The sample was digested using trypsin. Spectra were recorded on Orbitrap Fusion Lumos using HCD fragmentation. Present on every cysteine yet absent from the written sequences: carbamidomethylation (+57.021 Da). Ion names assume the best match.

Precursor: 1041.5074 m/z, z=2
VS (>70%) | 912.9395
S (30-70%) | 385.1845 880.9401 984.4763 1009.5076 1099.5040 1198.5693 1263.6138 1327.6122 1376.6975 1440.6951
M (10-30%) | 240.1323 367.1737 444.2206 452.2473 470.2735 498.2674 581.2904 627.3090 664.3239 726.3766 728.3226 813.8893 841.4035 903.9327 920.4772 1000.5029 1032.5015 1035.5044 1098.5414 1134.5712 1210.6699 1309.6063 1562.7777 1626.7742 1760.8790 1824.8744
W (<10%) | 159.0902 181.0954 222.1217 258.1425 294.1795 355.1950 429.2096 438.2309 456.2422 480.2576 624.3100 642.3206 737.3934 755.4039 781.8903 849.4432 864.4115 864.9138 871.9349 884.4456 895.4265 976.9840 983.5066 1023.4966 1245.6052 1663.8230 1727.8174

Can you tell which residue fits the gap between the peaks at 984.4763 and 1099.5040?
The gap comes to 115.0277. The residue that fits is aspartate (D), residue mass 115.0269.

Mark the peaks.
159.0902,imm. W
240.1323,b2-H2O+
258.1425,b2+
294.1795,y2+
355.1950,b3+
367.1737,PTW-H2O internal
385.1845,PTW internal
429.2096,WLE internal
438.2309,b4-H2O+
452.2473,y4+
456.2422,b4+
498.2674,PTWL internal
581.2904,y5+
624.3100,b5-H2O+
627.3090,PTWLE internal
642.3206,b5+
664.3239,y6-CH4SO+
726.3766,PTWLEV internal
728.3226,y6+
737.3934,b6-H2O+
755.4039,b6+
781.8903,y14-CH4SO++
813.8893,y14++
849.4432,y8-CH4SO+
864.4115,y15++
864.9138,y15++ isotope
880.9401,y16-CH4SO++
884.4456,b7+
895.4265,y8-H2O+
903.9327,y16-H2O++
912.9395,y16++
920.4772,y9-CH4SO+
976.9840,y17++
983.5066,b8+
984.4763,y9+
1009.5076,prec-CH4SO++
1032.5015,prec-H2O++
1035.5044,y10-CH4SO+
1098.5414,b9+
1099.5040,y10+
1134.5712,y11-CH4SO+
1198.5693,y11+
1263.6138,y12-CH4SO+
1309.6063,y12-H2O+
1327.6122,y12+
1376.6975,y13-CH4SO+
1440.6951,y13+
1562.7777,y14-CH4SO+
1626.7742,y14+
1663.8230,y15-CH4SO+
1727.8174,y15+
1760.8790,y16-CH4SO+
1824.8744,y16+

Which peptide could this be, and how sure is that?
EKPTWLEVDAGKM(+15.99)EGTFK
Confidence: near certain

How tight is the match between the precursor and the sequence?
Expected m/z 1041.5142; deviation -6.6 ppm.

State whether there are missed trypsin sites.
1 missed, following K12.